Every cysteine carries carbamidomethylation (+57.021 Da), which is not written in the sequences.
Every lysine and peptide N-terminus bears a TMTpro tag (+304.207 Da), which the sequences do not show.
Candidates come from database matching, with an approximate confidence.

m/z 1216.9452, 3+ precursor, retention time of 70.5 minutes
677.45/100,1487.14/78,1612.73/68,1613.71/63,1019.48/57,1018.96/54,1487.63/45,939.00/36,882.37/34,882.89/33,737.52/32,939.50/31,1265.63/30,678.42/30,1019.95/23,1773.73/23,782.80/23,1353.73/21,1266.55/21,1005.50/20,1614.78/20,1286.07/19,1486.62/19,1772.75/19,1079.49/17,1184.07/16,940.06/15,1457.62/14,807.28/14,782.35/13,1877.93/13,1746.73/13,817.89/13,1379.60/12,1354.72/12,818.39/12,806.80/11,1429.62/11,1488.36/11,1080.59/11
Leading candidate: KPACGACPIAELCPSYGEGETDPEK 90%
Modifications: only the fixed ones; Chemical formula: C138[13C]21H253N33[15N]6O51S3; Precursor error: +1.3 ppm; Intensity explained: 69%; Backbone bonds with an ion: 11 of 24; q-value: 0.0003; Species: Streptomyces formicae; Order not fixed by the main ion series: P2-C7, P8-I9, P14-Y16, G17-E18, G19-T21, P23-K25
Fragment ions:
  677.45 y3
  1079.49 y7
  1265.63 y9
  1612.73 y12
  807.28 y12^2
  1772.75 y13
  737.52 b1
  1353.73 b7
  782.80 b9^2
  817.89 b10^2
  882.37 b11^2
  939.00 b12^2
  1019.48 b13^2
  1286.07 b18^2
  1429.62 b21^2
  1487.14 b22^2
  1005.50 y6-NH3
  1184.07 b16-NH3^2 or b16-H2O^2
  678.42 y3 iso1
  1080.59 y7 iso1
  1266.55 y9 iso1
  1354.72 b7 iso1
  1613.71 y12 iso1
  1773.73 y13 iso1

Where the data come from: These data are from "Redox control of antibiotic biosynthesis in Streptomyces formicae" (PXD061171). The sample comes from Streptomyces formicae. The sample: material: whole-cell biomass; medium: SFM agar; time: 5 days growth. enzyme=trypsin. Setup: Orbitrap Eclipse, CID. MS2 resolution: low (0.5 m/z tolerance).